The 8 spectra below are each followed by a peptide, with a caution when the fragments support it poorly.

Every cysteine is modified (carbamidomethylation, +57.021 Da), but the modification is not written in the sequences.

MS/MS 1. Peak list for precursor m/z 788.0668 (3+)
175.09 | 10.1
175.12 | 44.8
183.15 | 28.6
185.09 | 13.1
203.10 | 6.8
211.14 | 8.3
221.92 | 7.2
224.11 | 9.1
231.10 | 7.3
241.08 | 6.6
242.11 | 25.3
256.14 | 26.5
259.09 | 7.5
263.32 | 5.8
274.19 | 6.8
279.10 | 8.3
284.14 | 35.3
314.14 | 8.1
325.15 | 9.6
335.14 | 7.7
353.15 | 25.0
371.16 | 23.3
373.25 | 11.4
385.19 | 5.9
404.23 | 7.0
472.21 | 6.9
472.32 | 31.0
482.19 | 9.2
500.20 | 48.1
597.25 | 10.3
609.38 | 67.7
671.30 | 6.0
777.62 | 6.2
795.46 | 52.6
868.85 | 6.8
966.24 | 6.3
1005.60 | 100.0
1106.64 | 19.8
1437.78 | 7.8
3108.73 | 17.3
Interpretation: AAPGSEEPWTTETPIWHVVVR - 90%
What each peak is: 175.12 y1 | 183.15 int. PI-CO | 185.09 int. TT-H2O | 203.10 int. TT | 211.14 int. PI | 231.10 int. TE | 241.08 int. EE-H2O | 242.11 int. PGS | 256.14 int. PW-CO | 259.09 int. EE | 274.19 y2 | 284.14 int. PW | 371.16 int. PGSE | 373.25 y3 | 385.19 int. PWT | 472.32 y4 | 500.20 int. PGSEE | 597.25 int. PGSEEP | 609.38 y5 | 795.46 y6 | 1005.60 y8 | 1106.64 y9 | 1437.78 y12

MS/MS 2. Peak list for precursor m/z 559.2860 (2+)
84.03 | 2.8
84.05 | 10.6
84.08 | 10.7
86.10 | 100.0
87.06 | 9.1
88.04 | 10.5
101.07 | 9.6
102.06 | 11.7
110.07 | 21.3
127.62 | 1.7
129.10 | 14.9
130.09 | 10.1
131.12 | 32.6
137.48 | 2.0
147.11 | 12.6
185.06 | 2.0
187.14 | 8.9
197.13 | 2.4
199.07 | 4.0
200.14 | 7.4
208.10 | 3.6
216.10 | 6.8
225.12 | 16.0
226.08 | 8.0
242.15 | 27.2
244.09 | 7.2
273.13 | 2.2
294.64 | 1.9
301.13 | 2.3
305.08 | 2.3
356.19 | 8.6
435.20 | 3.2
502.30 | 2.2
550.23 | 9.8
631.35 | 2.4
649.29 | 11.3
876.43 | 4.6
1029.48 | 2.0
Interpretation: LQNIVDCQK - 99%
What each peak is: 84.05 imm Q-NH3 | 84.08 imm K-NH3 | 86.10 imm L/I | 87.06 imm N | 88.04 imm D | 101.07 imm Q | 129.10 y1-H2O | 130.09 y1-NH3 | 147.11 y1 | 225.12 b2-NH3 | 242.15 b2 | 356.19 b3 | 435.20 y3 | 550.23 y4 | 649.29 y5 | 876.43 y7

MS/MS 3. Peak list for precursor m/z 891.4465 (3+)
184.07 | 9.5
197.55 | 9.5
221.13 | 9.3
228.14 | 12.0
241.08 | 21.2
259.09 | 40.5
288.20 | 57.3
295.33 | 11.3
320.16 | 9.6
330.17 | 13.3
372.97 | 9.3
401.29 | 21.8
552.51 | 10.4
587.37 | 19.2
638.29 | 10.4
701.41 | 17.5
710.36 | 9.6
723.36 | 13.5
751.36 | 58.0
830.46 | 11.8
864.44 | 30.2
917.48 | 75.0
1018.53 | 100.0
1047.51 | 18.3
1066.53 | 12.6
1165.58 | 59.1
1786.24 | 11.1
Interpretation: LPDDGGPVLNSIEEAFTSENWIIR - 90%
What each peak is: 228.14 int. LN | 241.08 int. EE-H2O | 259.09 int. EE | 288.20 y2 | 320.16 int. AFT | 330.17 int. SIE | 401.29 y3 | 587.37 y4 | 701.41 y5 | 723.36 a8 | 751.36 b8 | 864.44 b9 | 917.48 y7 | 1018.53 y8 | 1047.51 b11-H2O

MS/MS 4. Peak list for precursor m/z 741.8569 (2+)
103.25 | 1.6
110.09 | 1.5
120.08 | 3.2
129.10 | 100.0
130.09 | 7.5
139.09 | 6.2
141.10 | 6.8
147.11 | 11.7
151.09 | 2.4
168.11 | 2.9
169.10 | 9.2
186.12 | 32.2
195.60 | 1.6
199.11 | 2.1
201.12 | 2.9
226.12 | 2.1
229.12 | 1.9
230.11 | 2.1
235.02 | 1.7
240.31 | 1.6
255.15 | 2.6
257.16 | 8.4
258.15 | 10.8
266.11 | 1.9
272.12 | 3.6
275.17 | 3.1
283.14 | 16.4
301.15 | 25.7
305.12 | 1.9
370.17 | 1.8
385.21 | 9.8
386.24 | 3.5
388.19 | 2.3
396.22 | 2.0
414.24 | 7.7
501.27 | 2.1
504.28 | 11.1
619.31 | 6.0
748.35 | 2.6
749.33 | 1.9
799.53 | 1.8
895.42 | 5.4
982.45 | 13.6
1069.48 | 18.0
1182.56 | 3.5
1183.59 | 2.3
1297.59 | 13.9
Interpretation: GKDLSSFEDTQQK - 99%
What each peak is: 120.08 imm F | 129.10 y1-H2O | 130.09 y1-NH3 | 147.11 y1 | 168.11 b2-H2O | 169.10 b2-NH3 | 186.12 b2 | 201.12 int. LS | 229.12 int. DL | 230.11 int. TQ | 257.16 y2-H2O | 258.15 y2-NH3 | 275.17 y2 | 283.14 b3-H2O | 301.15 b3 | 386.24 a4 | 396.22 b4-H2O | 414.24 b4 | 501.27 b5 | 504.28 y4 | 619.31 y5 | 748.35 y6 | 895.42 y7 | 982.45 y8 | 1069.48 y9 | 1182.56 y10 | 1297.59 y11

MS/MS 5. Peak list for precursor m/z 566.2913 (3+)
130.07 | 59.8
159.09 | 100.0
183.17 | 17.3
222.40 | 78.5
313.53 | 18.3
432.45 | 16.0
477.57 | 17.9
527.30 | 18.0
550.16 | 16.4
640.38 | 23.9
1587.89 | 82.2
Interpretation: LREQIWEMQAHAGK - 60%; another sequence or form - 40%
What each peak is: 159.09 imm W | 527.30 b4 | 640.38 b5

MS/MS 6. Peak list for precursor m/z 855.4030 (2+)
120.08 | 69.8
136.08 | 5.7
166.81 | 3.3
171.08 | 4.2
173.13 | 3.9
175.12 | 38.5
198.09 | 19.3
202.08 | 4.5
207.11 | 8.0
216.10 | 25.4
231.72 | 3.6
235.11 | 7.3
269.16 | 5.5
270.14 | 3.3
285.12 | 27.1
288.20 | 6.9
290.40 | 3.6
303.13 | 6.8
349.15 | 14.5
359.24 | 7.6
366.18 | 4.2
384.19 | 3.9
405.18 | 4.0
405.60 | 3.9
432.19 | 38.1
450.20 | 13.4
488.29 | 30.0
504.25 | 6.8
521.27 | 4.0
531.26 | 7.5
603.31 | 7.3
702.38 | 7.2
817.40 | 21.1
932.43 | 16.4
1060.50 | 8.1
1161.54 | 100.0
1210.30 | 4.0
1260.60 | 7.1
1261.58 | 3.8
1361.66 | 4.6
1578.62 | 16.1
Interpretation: FSNTVTQDDVDEALR - 99%
What each peak is: 120.08 imm F | 175.12 y1 | 198.09 int. NT-H2O | 202.08 int. SN | 207.11 a2 | 216.10 int. NT | 235.11 b2 | 285.12 int. SNT-H2O | 288.20 y2 | 303.13 int. SNT | 349.15 b3 | 359.24 y3 | 432.19 b4-H2O | 450.20 b4 | 488.29 y4 | 531.26 b5-H2O | 603.31 y5 | 702.38 y6 | 817.40 y7 | 932.43 y8 | 1060.50 y9 | 1161.54 y10 | 1260.60 y11 | 1361.66 y12

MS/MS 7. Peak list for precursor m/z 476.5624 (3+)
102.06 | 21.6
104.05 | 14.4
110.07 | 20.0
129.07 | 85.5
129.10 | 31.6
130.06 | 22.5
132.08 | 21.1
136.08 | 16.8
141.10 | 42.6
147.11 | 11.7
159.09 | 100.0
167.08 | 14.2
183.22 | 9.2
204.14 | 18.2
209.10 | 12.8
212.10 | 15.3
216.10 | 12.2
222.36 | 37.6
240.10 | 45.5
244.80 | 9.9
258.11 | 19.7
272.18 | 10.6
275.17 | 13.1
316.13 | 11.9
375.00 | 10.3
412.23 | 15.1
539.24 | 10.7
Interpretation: EQIWEMQAHAGK - 90%
What each peak is: 102.06 a1 | 104.05 imm M | 110.07 imm H | 129.07 int. AG | 129.10 y1-H2O | 147.11 y1 | 159.09 imm W | 204.14 y2 | 209.10 int. AH | 240.10 b2-H2O | 258.11 b2 | 275.17 y3 | 316.13 int. WE | 412.23 y4

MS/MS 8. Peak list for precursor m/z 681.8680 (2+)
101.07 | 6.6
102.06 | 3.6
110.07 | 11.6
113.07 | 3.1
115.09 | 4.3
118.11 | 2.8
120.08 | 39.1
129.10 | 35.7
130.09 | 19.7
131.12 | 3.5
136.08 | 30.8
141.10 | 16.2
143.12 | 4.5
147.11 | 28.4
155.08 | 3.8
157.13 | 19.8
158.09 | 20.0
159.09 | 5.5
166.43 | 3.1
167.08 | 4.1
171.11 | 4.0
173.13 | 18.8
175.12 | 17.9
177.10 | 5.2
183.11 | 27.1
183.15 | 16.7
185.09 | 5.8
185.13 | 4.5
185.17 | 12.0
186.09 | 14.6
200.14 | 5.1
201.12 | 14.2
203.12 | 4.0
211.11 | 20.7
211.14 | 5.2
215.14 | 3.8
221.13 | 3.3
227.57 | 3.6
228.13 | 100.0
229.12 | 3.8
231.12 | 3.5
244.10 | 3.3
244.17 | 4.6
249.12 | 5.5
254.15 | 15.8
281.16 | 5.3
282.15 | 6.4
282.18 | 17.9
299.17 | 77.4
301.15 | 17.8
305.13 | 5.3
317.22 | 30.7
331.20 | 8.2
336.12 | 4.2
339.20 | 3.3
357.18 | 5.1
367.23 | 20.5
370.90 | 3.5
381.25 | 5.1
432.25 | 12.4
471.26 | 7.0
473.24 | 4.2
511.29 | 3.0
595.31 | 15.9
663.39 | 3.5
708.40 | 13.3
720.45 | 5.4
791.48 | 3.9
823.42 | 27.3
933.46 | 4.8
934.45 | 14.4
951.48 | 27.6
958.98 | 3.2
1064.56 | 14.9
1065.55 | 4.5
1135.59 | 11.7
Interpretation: INALQDLYDGLK - 99%
What each peak is: 101.07 imm Q | 129.10 y1-H2O | 130.09 y1-NH3 | 136.08 imm Y | 143.12 int. GL-CO | 147.11 y1 | 157.13 int. AL-CO | 158.09 int. NA-CO | 171.11 int. GL | 185.13 int. AL | 186.09 int. NA | 200.14 a2 | 201.12 int. DL-CO | 211.11 b2-NH3 | 228.13 b2 | 229.12 int. DL | 244.10 int. QD | 281.16 b3-H2O | 282.15 b3-NH3 | 299.17 b3 | 317.22 y3 | 336.12 int. YDG | 357.18 int. LQD | 432.25 y4 | 595.31 y5 | 708.40 y6 | 823.42 y7 | 933.46 y8-H2O | 934.45 y8-NH3 | 951.48 y8 | 1064.56 y9 | 1135.59 y10

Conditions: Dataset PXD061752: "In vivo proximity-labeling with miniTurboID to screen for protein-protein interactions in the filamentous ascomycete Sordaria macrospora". The sample is from Sordaria macrospora. Proximity labeling (BioID) with a smaller miniTurboID biotin ligase was tested in the filamentous fungus Sordaria macrospora, using the STRIPAK interactor SCI1 as bait. Strains expressing SCI1-TurboID, SCI1-miniTurboID (complementing a sci1 deletion) or free TurboID (control) were grown in three biological replicates, and biotinylated proteins were enriched and identified by label-free LC-MS. Mycelium grown 3 days in BMM, biotin pulse; lysis, Strep-Tactin affinity capture of biotinylated proteins, SDS-PAGE, in-gel trypsin digestion, C18 StageTips; nanoLC C18 on Q Exactive HF, data-dependent top10 HCD; MaxQuant LFQ. Proteins were proteolysed with trypsin. Acquisition was done on Q Exactive HF. Processing: isotope clusters collapsed and converted to charge 1; other peaks left as measured.